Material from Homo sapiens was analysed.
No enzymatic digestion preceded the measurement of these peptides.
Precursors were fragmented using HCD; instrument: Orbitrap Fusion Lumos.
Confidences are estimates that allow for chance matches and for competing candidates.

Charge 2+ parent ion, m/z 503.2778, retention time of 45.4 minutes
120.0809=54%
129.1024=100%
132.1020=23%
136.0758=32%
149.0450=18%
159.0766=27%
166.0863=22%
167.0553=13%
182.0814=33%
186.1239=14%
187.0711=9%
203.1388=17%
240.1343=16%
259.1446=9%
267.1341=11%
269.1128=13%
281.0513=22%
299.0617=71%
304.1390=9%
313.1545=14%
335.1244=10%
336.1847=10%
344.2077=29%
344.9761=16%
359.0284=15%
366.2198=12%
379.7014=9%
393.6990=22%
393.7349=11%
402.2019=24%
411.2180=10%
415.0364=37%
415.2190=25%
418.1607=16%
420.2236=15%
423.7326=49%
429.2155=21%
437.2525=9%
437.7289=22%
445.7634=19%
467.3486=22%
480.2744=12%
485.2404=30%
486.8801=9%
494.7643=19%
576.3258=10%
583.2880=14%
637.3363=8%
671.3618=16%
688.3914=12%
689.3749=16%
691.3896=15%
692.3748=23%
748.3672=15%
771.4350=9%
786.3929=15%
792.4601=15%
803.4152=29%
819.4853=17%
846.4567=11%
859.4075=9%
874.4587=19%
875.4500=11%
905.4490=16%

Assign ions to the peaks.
[(132.1020, "y1 +L"), (203.1388, "y2 +A"), (691.3896, "y6"), (819.4853, "y7 +K"), (445.7634, "y8++ +A"), (187.0711, "b2 +DA"), (689.3749, "b6"), (803.4152, "b7 +N"), (874.4587, "b8 +A"), (437.7289, "b8++"), (437.2525, "y8-NH3++"), (671.3618, "b6-H2O"), (336.1847, "b6-H2O++"), (786.3929, "b7-NH3"), (393.6990, "b7-NH3++"), (429.2155, "b8-NH3++"), (159.0766, "a2"), (846.4567, "a8"), (494.7643, "parent-NH3++"), (120.0809, "Imm-F")]

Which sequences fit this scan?
DAKRAFNAL (near certain, 99%)

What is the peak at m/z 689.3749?
The peak at m/z 689.3749 belongs to b6, i.e. the first 6 residues (DAKRAF), charge 1+.